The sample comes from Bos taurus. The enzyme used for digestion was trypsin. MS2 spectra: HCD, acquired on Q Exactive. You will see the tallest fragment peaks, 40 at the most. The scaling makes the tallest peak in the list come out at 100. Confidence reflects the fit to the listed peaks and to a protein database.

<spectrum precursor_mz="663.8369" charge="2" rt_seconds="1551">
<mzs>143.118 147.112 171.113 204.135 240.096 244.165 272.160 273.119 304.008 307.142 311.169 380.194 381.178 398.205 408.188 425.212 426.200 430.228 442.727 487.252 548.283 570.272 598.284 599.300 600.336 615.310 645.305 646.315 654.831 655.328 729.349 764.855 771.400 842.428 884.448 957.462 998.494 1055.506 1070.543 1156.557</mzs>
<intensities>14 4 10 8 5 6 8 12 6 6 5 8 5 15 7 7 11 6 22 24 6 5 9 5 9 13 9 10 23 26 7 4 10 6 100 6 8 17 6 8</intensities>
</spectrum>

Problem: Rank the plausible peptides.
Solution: QQLDLTEHQSK
Probability: 0.99

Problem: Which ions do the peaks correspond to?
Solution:
147.112,y1
240.096,b2-NH3
654.831,prec-H2O++
655.328,prec-NH3++
729.349,y6
842.428,y7
957.462,y8
1070.543,y9

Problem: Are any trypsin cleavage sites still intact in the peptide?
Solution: No missed cleavages.